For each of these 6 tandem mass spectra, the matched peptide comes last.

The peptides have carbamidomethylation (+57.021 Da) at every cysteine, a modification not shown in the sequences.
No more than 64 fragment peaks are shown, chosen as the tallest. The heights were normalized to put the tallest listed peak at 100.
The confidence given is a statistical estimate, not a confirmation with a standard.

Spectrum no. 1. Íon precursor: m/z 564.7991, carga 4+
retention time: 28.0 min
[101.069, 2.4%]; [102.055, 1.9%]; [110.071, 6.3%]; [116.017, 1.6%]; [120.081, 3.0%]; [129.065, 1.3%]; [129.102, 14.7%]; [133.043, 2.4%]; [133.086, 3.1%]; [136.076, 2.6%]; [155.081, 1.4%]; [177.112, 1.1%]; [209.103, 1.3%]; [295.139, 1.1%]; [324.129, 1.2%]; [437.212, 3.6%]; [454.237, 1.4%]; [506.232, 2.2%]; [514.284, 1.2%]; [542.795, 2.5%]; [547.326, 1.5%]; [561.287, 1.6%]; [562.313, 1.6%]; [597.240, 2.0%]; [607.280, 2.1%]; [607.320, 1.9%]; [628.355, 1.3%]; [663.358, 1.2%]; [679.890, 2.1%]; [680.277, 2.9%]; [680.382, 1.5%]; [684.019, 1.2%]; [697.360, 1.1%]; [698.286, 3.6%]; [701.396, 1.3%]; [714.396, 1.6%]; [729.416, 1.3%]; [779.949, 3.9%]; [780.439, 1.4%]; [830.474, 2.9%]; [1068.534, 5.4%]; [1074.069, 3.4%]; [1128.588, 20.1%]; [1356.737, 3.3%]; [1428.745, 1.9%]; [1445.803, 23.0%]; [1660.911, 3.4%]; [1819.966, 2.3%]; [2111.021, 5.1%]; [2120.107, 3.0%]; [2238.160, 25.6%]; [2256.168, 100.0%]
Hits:
#1 HADICTLSEKERQIKKQTA (90%)
Modified residues: only the fixed ones
Explained intensity: 64%
Fragment annotation: 679.890: y(11)²⁺, 1445.803: y(12), 779.949: y(13)²⁺, 830.474: y(14)²⁺, 1819.966: y(15), 607.320: y(15)³⁺, 209.103: b(2), 324.129: b(3), 437.212: b(4), 597.240: b(5), 698.286: b(6), 561.287: b(14)³⁺, 714.396: y(12)-H2O²⁺, 680.277: b(6)-H2O, 1128.588: p²⁺, 2256.168: p, 101.069: Q immonium, 102.055: E immonium, 110.071: H immonium, 133.043: C(cam) immonium

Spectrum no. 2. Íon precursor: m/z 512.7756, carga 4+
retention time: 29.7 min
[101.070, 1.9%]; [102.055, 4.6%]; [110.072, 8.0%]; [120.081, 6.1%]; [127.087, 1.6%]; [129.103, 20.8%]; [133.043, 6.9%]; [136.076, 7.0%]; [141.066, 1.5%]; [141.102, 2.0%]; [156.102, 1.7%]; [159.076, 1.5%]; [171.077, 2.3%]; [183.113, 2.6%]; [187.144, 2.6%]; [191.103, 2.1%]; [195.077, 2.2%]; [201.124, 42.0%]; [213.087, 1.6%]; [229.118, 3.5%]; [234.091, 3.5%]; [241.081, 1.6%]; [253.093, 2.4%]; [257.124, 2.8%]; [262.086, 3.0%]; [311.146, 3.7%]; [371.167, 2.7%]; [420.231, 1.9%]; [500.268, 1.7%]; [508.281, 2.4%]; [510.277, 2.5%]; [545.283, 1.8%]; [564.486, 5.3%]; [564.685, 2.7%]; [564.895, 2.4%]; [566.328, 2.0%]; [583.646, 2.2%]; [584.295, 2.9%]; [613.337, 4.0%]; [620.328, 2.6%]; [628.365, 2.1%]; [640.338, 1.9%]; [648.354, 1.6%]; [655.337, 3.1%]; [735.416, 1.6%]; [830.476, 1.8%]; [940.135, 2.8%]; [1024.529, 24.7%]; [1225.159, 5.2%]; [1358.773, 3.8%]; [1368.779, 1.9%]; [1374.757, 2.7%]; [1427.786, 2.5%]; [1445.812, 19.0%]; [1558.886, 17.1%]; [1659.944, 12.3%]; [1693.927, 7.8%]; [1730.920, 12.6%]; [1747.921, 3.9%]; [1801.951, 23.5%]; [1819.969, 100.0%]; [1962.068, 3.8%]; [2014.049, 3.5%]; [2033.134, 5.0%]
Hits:
#1 DICTLSEKERQIKKQTA (90%)
Modified residues: only the fixed ones
Explained intensity: 57%
Fragment annotation: 191.103: y(2), 1358.773: y(11), 1445.812: y(12), 1558.886: y(13), 1659.944: y(14), 830.476: y(14)²⁺, 1819.969: y(15), 229.118: b(2), 1427.786: y(12)-H2O, 1801.951: y(15)-H2O, 201.124: a(2), 508.281: p-H2O⁴⁺, 234.091: int CT-CO, 262.086: int CT, 101.070: Q immonium, 102.055: E immonium, 133.043: C(cam) immonium

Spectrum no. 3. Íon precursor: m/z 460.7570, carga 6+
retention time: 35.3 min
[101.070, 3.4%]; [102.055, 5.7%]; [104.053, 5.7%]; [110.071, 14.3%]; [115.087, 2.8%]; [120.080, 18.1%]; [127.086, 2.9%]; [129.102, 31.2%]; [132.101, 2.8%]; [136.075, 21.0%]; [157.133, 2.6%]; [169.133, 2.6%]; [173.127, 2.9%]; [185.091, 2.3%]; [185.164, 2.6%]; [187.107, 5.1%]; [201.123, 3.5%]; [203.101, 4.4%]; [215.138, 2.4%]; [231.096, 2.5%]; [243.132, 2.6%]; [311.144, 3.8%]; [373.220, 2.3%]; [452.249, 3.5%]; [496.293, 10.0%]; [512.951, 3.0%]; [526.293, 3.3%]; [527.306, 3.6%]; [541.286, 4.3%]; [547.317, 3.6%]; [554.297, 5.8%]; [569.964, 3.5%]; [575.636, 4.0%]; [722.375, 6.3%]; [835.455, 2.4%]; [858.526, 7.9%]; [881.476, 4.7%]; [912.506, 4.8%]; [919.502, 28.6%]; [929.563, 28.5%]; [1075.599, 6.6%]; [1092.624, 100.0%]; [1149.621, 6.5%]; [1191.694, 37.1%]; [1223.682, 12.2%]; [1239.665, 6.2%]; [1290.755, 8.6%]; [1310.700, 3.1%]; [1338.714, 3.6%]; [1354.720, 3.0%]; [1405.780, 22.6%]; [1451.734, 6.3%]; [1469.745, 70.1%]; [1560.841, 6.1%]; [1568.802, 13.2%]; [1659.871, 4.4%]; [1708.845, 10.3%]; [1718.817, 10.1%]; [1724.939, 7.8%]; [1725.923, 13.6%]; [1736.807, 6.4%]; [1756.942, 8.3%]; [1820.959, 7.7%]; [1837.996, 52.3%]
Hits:
#1 TEHAKRKTVTAMDVVYALKRQGRT (90%)
Modified residues: none
Explained intensity: 55%
Fragment annotation: 373.220: y(6)²⁺, 858.526: y(7), 929.563: y(8), 1092.624: y(9), 1191.694: y(10), 1290.755: y(11), 1405.780: y(12), 512.951: y(13)³⁺, 231.096: b(2), 1223.682: b(11), 1354.720: b(12), 452.249: b(12)³⁺, 1469.745: b(13), 1568.802: b(14), 102.055: y(1)-H2O, 1075.599: y(9)-NH3, 1451.734: b(13)-H2O, 203.101: a(2), 173.127: int TV-CO, 201.123: int TV, 101.070: Q immonium, 104.053: M immonium, 110.071: H immonium, 136.075: Y immonium

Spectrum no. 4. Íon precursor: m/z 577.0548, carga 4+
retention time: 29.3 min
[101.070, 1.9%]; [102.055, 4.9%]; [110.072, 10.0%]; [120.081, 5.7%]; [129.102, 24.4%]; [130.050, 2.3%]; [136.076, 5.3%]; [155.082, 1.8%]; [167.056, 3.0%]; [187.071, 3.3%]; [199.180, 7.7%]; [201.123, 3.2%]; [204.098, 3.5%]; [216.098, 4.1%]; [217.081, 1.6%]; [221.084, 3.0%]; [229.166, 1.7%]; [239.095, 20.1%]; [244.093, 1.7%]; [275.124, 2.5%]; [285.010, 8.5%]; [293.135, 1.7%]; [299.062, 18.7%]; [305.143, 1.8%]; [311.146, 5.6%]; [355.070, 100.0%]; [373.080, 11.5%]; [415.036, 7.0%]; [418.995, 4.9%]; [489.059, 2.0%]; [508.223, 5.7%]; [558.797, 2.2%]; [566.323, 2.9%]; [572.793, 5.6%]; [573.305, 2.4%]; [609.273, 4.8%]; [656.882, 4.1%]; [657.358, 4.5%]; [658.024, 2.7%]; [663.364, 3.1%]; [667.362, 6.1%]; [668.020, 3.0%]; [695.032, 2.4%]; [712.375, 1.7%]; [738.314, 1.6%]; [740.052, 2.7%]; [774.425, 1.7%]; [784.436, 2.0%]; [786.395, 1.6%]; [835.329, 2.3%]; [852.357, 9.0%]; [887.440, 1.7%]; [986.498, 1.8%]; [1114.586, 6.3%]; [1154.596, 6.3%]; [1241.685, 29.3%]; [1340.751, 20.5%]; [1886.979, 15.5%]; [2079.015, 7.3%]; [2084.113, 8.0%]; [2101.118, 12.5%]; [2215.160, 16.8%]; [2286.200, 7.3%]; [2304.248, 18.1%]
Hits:
#1 LIKTVETRDGQVINETSQHH (90%)
Modified residues: none
Explained intensity: 24%
Fragment annotation: 293.135: y(2), 508.223: y(4), 609.273: y(5), 305.143: y(5)²⁺, 738.314: y(6), 852.357: y(7), 2079.015: y(18), 1241.685: b(11), 1340.751: b(12), 784.436: b(14)²⁺, 275.124: y(2)-H2O, 835.329: y(7)-NH3, 199.180: a(2), 572.793: p-NH3⁴⁺, 101.070: Q immonium, 102.055: E immonium, 110.072: H immonium

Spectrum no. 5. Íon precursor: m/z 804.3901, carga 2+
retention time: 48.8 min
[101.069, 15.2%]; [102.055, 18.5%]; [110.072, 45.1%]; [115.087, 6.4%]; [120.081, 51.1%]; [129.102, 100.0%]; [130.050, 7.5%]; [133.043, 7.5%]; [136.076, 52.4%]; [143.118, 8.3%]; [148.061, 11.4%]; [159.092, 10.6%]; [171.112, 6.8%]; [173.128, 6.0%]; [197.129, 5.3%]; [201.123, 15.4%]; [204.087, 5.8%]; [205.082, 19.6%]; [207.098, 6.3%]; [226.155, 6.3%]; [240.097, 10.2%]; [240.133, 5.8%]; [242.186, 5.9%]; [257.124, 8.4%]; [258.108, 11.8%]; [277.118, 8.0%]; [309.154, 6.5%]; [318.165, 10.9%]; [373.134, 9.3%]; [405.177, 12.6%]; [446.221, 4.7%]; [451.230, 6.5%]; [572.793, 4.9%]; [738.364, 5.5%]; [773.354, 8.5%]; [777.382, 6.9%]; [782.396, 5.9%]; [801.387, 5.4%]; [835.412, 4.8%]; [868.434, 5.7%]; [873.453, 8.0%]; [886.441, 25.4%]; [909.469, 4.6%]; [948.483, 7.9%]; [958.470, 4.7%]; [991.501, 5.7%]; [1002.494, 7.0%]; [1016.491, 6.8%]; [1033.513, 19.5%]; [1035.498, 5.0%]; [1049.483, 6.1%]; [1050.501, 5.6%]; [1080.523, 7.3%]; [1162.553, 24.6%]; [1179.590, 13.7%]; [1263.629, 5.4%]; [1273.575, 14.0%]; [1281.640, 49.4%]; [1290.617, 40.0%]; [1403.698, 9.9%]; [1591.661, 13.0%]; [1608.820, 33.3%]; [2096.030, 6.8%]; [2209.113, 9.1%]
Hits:
#1 IKQNCELFEQLGE (99%)
Modified residues: only the fixed ones
Explained intensity: 35%
Fragment annotation: 148.061: y(1), 205.082: y(2), 318.165: y(3), 446.221: y(4), 835.412: y(7), 242.186: b(2), 773.354: b(6), 886.441: b(7), 1033.513: b(8), 1162.553: b(9), 1290.617: b(10), 1403.698: b(11), 130.050: y(1)-H2O, 868.434: b(7)-H2O, 1016.491: b(8)-NH3, 1273.575: b(10)-NH3, 405.177: int FEQ, 102.055: E immonium, 120.081: F immonium, 133.043: C(cam) immonium

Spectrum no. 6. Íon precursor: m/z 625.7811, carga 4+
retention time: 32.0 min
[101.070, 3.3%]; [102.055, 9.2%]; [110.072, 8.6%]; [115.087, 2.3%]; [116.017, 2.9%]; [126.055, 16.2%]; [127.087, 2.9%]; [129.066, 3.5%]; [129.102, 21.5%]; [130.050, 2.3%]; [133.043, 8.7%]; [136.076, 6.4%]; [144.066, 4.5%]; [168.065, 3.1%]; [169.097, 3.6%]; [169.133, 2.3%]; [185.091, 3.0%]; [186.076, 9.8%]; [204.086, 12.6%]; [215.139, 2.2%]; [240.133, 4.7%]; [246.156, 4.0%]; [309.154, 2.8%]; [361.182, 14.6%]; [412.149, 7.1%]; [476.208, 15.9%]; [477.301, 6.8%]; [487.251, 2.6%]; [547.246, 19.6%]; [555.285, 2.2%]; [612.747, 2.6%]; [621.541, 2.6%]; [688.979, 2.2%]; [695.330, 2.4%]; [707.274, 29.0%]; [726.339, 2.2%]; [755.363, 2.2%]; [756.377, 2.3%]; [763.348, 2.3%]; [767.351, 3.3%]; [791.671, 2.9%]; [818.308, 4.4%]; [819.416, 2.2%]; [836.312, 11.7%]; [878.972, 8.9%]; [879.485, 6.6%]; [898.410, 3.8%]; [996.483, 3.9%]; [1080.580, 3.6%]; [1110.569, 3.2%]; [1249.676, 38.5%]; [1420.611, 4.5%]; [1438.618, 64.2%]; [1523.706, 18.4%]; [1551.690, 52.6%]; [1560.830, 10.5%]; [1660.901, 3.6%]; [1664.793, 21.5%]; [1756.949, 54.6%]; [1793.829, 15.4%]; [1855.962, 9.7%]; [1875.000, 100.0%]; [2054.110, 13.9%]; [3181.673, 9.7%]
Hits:
#1 LTKVHTECCHGDLLECADDRA (90%)
Modified residues: only the fixed ones
Explained intensity: 42%
Fragment annotation: 246.156: y(2), 361.182: y(3), 476.208: y(4), 547.246: y(5), 707.274: y(6), 836.312: y(7), 215.139: b(2), 1438.618: b(12), 1551.690: b(13), 1664.793: b(14), 1793.829: b(15), 818.308: y(7)-H2O, 1420.611: b(12)-H2O, 767.351: b(13)-H2O²⁺, 1523.706: a(13), 102.055: E immonium, 110.072: H immonium, 133.043: C(cam) immonium

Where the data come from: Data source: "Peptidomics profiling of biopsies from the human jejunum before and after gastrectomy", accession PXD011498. The biological source of the sample is Homo sapiens. The workflow contained no protease digestion step. The data come from Q Exactive.